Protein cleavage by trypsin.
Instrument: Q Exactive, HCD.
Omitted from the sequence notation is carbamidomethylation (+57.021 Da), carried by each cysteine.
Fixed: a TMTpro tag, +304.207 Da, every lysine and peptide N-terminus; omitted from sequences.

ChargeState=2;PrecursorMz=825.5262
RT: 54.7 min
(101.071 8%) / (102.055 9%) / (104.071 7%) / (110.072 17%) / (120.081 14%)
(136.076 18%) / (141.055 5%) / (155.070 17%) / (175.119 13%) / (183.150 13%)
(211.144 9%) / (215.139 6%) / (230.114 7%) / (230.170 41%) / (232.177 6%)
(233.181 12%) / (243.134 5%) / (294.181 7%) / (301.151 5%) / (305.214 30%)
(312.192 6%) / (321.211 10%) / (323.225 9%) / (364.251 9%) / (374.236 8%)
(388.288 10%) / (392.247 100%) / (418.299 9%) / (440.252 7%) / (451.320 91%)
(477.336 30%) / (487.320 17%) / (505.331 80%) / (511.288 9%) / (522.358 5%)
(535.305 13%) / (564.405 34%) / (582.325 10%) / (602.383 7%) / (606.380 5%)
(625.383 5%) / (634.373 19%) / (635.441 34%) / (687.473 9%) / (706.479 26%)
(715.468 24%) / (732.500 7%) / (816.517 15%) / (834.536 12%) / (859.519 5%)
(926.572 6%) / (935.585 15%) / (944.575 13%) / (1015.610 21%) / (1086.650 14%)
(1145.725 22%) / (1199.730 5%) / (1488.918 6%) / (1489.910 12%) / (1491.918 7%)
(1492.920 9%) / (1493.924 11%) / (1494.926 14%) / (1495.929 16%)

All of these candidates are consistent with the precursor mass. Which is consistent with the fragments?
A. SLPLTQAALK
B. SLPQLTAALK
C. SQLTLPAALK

Selected: A, SLPLTQAALK.

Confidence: confident
Peak identities: b1+ 392.25 | y1+ 451.32 | b2+ 505.33 | y2+ 564.41 | y3+ 635.44 | cleaved tag 305.21 | a2+ 477.34 | y4+ 706.48 | b4+ 715.47 | y8+ 1145.73 | b7+ 1015.61 | b2-H2O+ 487.32 | b5+ 816.52 | y6+ 935.59 | b8+ 1086.65 | int(LP-CO) 183.15 | b6+ 944.58 | y5+ 834.54 | int(PLTQAA) 582.33 | int(LP) 211.14 | int(PLTQA) 511.29 | a4+ 687.47 | a1+ 364.25 | imm. Q 101.07 | int(TQ) 230.11 | int(PLT-H2O) 294.18 | b3+ 602.38 | int(PLTQ) 440.25 | int(LT) 215.14 | int(PLT) 312.19 | b6-H2O+ 926.57 | int(TQA) 301.15 | b9+ 1199.73